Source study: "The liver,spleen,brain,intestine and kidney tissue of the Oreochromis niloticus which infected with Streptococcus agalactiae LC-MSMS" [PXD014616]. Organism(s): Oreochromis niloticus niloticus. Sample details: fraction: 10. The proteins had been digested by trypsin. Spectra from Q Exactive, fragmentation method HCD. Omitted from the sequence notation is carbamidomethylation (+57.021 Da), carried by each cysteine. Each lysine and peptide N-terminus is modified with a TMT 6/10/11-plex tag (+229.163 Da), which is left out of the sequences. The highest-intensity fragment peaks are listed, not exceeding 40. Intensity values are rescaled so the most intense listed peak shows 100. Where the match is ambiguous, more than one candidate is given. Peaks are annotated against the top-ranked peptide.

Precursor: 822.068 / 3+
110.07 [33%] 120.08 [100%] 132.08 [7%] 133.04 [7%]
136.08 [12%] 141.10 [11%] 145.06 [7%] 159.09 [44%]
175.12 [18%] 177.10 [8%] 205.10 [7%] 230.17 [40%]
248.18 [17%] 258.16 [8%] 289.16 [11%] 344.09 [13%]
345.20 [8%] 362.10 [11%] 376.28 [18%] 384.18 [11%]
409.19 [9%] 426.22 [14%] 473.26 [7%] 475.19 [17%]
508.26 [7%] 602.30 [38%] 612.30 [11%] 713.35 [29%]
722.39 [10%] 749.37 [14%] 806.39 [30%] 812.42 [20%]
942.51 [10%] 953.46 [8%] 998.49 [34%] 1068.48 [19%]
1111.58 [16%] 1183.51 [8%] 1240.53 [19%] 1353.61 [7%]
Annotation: y(1) = 175.12 | y(2) = 289.16 | y(3) = 426.22 | y(4) = 612.30 | y(5) = 713.35 | y(6) = 812.42 | y(7) = 998.49 | y(8) = 1111.58 | b(1) = 345.20 | b(3) = 473.26 | b(4) = 602.30 | b(5) = 749.37 | b(6) = 806.39 | b(7) = 953.46 | b(8) = 1068.48 | b(9) = 1183.51 | b(10) = 1240.53 | b(11) = 1353.61 | y(3)-NH3 = 409.19 | int FG-CO = 177.10 | int FG = 205.10 | immonium H = 110.07 | immonium F = 120.08 | immonium W = 159.09 | cleaved tag = 230.17
Possible sequences:
  DAGEFGFDN(deam)GIIWVTWHNR, probability 98%
Mods: deamidation on N9 | Elemental formula: C111[13C]4H159N28[15N]O32 | Calculated monoisotopic mass: 2463.1810 Da | Bond coverage: 17 of 18 | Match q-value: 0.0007 | Protein match: Fibrinogen gamma chain (FGG, I3JVB3) | Location: 378-396 | Protein's organism: Oreochromis niloticus | Measured neutral mass: 2463.182 Da | Order not fixed by the main ion series: A2-G3